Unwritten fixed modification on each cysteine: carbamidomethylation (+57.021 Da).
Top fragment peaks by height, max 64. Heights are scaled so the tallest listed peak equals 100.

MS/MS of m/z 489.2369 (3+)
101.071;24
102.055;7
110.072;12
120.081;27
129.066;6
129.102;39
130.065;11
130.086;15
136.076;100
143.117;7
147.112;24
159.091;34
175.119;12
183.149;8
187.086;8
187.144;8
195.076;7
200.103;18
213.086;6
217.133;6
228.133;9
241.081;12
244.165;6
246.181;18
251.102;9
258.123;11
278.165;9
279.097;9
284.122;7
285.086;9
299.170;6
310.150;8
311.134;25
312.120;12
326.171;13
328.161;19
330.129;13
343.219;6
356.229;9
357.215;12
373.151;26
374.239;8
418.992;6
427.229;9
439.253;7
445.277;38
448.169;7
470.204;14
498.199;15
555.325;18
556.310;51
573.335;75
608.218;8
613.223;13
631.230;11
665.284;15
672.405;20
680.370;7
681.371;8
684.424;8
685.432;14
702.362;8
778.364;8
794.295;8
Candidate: EEAWDYVQAQVK, firm, 99%
Precursor error: +0.2 ppm
Share of listed intensity explained: 67%
Protein: CD82 antigen (Cd82, P40237)
Organism: Mus musculus
Precursor neutral mass: 1464.689 Da
Fragment annotation:
101.071;24 Q immonium
102.055;7 a1
110.072;12 unassigned
120.081;27 unassigned
129.066;6 unassigned
129.102;39 y1-18
130.065;11 unassigned
130.086;15 y1-17
136.076;100 Y immonium
143.117;7 unassigned
147.112;24 y1
159.091;34 W immonium
175.119;12 unassigned
183.149;8 unassigned
187.086;8 unassigned
187.144;8 unassigned
195.076;7 unassigned
200.103;18 int(QA)
213.086;6 unassigned
217.133;6 unassigned
228.133;9 int(VQ)
241.081;12 b2-18
244.165;6 unassigned
246.181;18 y2
251.102;9 int(DY-28)
258.123;11 int(AW)
278.165;9 unassigned
279.097;9 int(DY)
284.122;7 unassigned
285.086;9 unassigned
299.170;6 int(VQA)
310.150;8 unassigned
311.134;25 unassigned
312.120;12 b3-18
326.171;13 unassigned
328.161;19 int(QAQ)
330.129;13 b3
343.219;6 unassigned
356.229;9 y3-18
357.215;12 y3-17
373.151;26 int(AWD)
374.239;8 y3
418.992;6 unassigned
427.229;9 int(VQAQ)
439.253;7 unassigned
445.277;38 y4
448.169;7 unassigned
470.204;14 unassigned
498.199;15 b4-18
555.325;18 unassigned
556.310;51 y5-17
573.335;75 y5
608.218;8 unassigned
613.223;13 b5-18
631.230;11 b5
665.284;15 unassigned
672.405;20 y6
680.370;7 unassigned
681.371;8 unassigned
684.424;8 unassigned
685.432;14 unassigned
702.362;8 unassigned
778.364;8 unassigned
794.295;8 b6

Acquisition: Source species: Mus musculus. Label-free quantitative proteomics of integral membrane fractions from brain and other organs of adult wild-type mice, used to compare the abundance of calcium transport systems (PMCA, NCX, SERCA) across tissues. There is one run per tissue. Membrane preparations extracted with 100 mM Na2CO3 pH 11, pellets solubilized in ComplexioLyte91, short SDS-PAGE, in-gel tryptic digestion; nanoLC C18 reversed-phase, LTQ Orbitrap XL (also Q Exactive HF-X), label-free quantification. Sample conditions: genotype: wild type; material: spleen; extract: integral membrane fraction (carbonate-extracted); time: adult. Proteins were cut into peptides with trypsin.